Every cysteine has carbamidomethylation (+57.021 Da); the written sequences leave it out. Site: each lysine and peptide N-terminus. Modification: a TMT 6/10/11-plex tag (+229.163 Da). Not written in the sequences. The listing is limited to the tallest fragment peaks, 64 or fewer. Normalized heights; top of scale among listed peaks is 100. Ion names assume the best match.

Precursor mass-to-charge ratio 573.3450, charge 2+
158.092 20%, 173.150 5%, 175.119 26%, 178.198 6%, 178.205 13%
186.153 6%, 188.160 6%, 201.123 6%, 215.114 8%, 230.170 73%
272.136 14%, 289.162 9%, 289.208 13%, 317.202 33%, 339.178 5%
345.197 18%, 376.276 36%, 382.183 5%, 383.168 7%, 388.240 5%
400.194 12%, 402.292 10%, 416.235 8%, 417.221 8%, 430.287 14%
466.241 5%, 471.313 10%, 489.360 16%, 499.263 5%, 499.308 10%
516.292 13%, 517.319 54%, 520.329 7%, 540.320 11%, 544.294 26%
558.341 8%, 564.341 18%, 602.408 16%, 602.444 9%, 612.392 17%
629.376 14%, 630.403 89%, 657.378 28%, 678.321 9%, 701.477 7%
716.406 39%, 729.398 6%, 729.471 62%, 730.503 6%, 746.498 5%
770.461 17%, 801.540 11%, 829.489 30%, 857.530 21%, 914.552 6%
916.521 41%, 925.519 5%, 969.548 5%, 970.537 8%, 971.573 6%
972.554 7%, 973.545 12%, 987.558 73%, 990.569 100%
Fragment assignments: 158.092 is y1-NH3, 175.119 is y1, 201.123 is internal-IS, 215.114 is y2-NH3, 230.170 is cleaved tag, 272.136 is y3-NH3, 289.162 is y3, 289.208 is a1, 317.202 is b1, 400.194 is y4-NH3, 402.292 is a2, 417.221 is y4, 430.287 is b2, 499.263 is y5-NH3, 499.308 is b3-H2O, 516.292 is y5, 517.319 is b3, 564.341 is p-H2O 2+, 602.408 is a4, 612.392 is b4-H2O, 629.376 is y6, 630.403 is b4, 701.477 is a5, 716.406 is y7, 729.471 is b5, 829.489 is y8, 857.530 is b6, 914.552 is b7, 971.573 is b8
Sequence: SISLVQGGR
Chance of being right: 0.99
Precursor error: -1.1 ppm
Share of listed intensity explained: 54%
Backbone bonds with an ion: 8 of 8
From protein: Complement component C6 (C6, E9Q6D8)
Protein positions: 440-448
Precursor neutral mass: 1144.675 Da
Order not fixed by the main ion series: none

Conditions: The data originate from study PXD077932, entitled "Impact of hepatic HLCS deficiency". organism=Mus musculus. Sample details: run type: fraction series; material: liver; genotype: Hlcs floxed; time: 24 h fasted; tmt mix: eGFP-injected control and iCre-injected Hlcs liver knockout; fraction: 4. Protease: trypsin. The instrument in this experiment was Orbitrap Fusion Lumos; ions were fragmented by HCD.